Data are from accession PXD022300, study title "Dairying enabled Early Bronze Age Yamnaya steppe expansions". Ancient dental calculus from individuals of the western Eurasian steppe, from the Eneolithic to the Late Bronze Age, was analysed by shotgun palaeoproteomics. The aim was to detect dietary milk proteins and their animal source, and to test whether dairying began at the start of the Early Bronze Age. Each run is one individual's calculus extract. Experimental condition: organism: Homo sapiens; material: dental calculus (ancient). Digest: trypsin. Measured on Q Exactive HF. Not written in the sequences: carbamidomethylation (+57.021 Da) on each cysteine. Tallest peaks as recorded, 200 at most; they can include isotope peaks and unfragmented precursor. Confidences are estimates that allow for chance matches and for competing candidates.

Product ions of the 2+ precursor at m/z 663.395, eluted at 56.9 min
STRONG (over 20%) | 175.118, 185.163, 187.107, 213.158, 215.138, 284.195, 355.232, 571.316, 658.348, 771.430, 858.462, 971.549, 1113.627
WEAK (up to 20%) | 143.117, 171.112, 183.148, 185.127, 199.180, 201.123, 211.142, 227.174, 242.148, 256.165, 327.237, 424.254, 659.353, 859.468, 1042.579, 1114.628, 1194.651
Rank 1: VLAALSISGPIER
Posterior probability: 99%
Chemical formula: C59H104N16O18
Theoretical neutral mass: 1324.7715 Da
Observed mass: 1324.775 Da
Stretches of unproven order: V1-L2, G9-E12
Labelled peaks:
858.462,y8
658.348,y6
185.163,a2
213.158,b2
971.549,y9
175.118,y1
571.316,y5
1113.627,y11
284.195,b3
355.232,b4
771.430,y7
1042.579,y10
256.165,LAA internal
859.468,y8 M+1
1114.628,y11 M+1
659.353,y6 M+1
327.237,a4
185.127,LA internal
211.142,PI internal
201.123,LS internal
183.148,PI-CO internal